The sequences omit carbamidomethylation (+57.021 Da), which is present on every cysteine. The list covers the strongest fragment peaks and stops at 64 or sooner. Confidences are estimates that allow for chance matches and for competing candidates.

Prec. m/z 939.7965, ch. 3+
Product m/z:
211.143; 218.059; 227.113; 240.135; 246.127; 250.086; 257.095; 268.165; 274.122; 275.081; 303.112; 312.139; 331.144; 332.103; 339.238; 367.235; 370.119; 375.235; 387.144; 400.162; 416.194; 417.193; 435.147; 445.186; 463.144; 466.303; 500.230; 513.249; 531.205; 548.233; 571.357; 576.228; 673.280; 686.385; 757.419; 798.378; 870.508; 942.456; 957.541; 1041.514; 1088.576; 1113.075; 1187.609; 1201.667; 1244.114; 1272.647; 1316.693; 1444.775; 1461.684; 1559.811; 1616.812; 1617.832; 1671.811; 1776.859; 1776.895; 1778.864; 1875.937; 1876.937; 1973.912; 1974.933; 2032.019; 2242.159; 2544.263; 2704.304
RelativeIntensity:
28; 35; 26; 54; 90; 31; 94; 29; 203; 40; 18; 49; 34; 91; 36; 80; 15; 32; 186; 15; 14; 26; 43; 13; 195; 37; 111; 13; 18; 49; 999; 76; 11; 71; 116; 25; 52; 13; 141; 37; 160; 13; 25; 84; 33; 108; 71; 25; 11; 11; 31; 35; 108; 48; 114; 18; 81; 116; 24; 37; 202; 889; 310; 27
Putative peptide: ICGGGMPIGVVCGDKDIMSLADPVSIR [very high]
Formula: C118H201N33O38S4
Matched intensity: 78%
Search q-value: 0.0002
Measured neutral mass: 2816.368 Da
Marked peaks: 571.357 y5 | 2242.159 y21 | 2544.263 y25 | 274.122 b2 | 2032.019 y19 | 1088.576 y10 | 957.541 y9 | 1876.937 y17 M+1 | 757.419 y7 | 1272.647 y25^2 | 332.103 internal-CGGG | 246.127 a2 | 1201.667 y11 | 1875.937 y17 | 367.235 internal-PIGV | 576.228 b6 | 1316.693 y12 | 686.385 y6 | 870.508 y8 | 548.233 a6 | 1776.859 y16 | 275.081 internal-CGG | 466.303 internal-PIGVV | 1041.514 b11 | 218.059 internal-CG | 331.144 b3 | 1244.114 y24^2 | 375.235 y3 | 1616.812 y15 | 268.165 internal-PIG | 211.143 internal-PI | 2704.304 y26 | 417.193 a5 | 1444.775 y13 | 303.112 internal-GGGM | 416.194 internal-GVVC | 445.186 b5 | 942.456 b10 | 1113.075 y21-NH3^2 | 673.280 b7 | 1559.811 y14

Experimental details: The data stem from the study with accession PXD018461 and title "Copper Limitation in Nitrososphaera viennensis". Source organism: Nitrososphaera viennensis EN76. Experimental condition: strain: EN76; material: cells; treatment: copper limitation (TETA chelator); time: 13 days; extract: TRIzol protein extract. Enzyme: trypsin. The peptides were measured on Q Exactive Plus. The peak lists were processed by MaxQuant, which moves fragments of known charge to their 1+ m/z.